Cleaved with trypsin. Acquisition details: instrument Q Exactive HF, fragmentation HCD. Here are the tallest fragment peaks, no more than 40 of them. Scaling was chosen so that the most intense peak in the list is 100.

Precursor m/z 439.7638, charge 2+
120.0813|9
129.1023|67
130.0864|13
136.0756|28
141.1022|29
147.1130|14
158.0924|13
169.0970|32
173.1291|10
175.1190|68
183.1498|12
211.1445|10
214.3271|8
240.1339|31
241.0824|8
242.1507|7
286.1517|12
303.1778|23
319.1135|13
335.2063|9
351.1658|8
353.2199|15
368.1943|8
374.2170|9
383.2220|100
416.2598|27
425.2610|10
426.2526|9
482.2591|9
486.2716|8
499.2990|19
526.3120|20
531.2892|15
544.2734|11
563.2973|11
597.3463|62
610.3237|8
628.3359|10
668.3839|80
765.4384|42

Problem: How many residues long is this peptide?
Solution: 8 residues long.

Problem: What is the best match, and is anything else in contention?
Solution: IPAATLHR
Confidence: 0.99

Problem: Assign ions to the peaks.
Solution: 383.2220 y(7)(2+) | 668.3839 y(6) | 175.1190 y(1) | 597.3463 y(5) | 765.4384 y(7) | 169.0970 internal PA | 240.1339 internal PAA | 141.1022 internal PA-CO | 526.3120 y(4) | 353.2199 b(4) | 158.0924 y(1)-NH3 | 183.1498 a(2) | 425.2610 y(3) | 211.1445 b(2) | 335.2063 b(4)-H2O | 374.2170 y(7)-H2O(2+)

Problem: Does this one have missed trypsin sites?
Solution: Zero missed sites.

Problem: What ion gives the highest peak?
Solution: The peak at m/z 383.2220 is assigned to y(7)(2+), which represents the last 7 residues (PAATLHR), charge 2+.